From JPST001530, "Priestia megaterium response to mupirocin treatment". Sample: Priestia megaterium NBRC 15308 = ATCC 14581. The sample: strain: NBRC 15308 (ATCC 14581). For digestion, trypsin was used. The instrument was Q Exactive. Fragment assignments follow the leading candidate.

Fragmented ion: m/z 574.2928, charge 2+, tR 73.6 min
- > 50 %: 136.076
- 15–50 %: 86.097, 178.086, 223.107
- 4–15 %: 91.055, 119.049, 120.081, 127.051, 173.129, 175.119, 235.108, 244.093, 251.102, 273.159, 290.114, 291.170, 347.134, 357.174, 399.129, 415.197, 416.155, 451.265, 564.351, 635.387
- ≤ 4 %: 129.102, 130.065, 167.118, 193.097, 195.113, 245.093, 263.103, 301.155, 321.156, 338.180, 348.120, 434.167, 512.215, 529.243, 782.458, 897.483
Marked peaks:
175.119 → y1 +R
338.180 → y2 +Y
451.265 → y3 +L
564.351 → y4 +I
635.387 → y5 +A
782.458 → y6 +F
897.483 → y7 +D
251.102 → b2 +YS
321.156 → y2-NH3
348.120 → b3-H2O
223.107 → a2
235.108 → DF-CO internal
263.103 → DF internal
86.097 → imm. L/I
120.081 → imm. F
136.076 → imm. Y
Peptide call: YSDFAILYR (prob. 0.99)
Matched intensity: 60%
Backbone bonds with an ion: 7 of 8
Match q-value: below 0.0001
Observed mass: 1146.571 Da